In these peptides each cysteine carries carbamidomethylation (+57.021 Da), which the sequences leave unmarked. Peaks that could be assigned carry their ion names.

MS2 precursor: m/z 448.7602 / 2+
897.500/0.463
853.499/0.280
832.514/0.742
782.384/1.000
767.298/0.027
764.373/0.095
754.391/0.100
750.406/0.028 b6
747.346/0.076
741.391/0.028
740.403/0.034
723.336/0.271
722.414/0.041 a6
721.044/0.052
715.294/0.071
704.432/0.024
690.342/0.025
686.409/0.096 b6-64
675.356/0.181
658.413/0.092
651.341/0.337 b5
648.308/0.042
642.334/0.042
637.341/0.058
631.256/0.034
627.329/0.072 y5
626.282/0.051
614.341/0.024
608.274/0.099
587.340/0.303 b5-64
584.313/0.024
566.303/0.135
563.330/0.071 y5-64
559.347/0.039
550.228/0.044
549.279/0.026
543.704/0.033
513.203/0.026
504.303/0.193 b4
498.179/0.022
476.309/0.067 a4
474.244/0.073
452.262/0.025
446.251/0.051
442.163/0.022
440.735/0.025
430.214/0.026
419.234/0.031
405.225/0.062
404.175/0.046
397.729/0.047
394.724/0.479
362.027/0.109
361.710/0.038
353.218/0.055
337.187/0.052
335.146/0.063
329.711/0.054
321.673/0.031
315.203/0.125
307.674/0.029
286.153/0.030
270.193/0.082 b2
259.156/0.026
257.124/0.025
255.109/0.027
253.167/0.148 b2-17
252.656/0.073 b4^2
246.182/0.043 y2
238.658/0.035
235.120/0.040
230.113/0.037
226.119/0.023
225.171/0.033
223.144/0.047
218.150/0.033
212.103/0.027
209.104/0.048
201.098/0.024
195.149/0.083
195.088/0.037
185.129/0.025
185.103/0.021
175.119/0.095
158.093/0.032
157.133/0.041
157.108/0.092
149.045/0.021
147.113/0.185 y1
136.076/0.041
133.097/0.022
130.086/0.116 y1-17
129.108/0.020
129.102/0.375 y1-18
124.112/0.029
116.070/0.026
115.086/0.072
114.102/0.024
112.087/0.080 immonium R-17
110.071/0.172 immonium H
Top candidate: IRPHM[+15.9949]VK - 90%
PTMs: oxidation on M5 | Calculated monoisotopic mass: 895.5062 Da | Mass error: -0.4 ppm | Intensity explained: 27% | Bonds covered: 4 of 6 | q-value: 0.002 | Measured neutral mass: 895.506 Da | Residues whose order the peaks leave open: I1-R2, P3-H4

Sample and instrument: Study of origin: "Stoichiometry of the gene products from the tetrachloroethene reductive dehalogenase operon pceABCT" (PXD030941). Enzymatic digestion was performed using trypsin. Mass spectrometer: Orbitrap Exploris 480.